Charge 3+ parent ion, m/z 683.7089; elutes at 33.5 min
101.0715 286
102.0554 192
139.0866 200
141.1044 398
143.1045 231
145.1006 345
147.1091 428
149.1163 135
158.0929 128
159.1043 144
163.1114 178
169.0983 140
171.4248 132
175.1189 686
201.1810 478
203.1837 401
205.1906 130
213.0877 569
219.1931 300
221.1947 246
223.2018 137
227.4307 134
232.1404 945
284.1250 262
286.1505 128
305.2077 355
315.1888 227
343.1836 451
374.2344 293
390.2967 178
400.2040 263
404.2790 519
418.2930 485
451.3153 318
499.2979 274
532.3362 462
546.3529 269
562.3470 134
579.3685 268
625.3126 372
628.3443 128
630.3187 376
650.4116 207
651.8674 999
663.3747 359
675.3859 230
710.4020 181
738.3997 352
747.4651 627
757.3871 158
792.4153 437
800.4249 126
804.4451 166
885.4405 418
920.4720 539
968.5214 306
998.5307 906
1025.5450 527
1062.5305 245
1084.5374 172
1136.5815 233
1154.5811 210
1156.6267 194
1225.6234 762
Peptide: (itraq8)-VQMEQPDAVPAQK(itraq8) (near certain)
Modifications: an iTRAQ 8-plex tag on the N-terminus and an iTRAQ 8-plex tag on K13
Theoretical neutral mass: 2048.1186 Da
Mass error: -6.7 ppm
Matched intensity: 22%
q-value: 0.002
Observed mass: 2048.105 Da
Matched peaks: 101.07 [immonium Q]; 102.06 [immonium E]; 374.23 [y4++]; 404.28 [b1+]; 451.32 [y1+]; 532.34 [b2+]; 562.35 [y2-NH3+]; 579.37 [y2+]; 650.41 [y3+]; 663.37 [b3+]; 747.47 [y4+]; 792.42 [b4+]; 920.47 [b5+]

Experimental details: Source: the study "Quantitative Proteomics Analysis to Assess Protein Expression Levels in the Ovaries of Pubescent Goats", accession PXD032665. The origin of the sample is Capra hircus. The sample: strain: Anhui white goat; material: ovary; itraq mix: prepubertal and pubertal ovaries. Proteolysis: trypsin. Analysis was carried out on Q Exactive HF.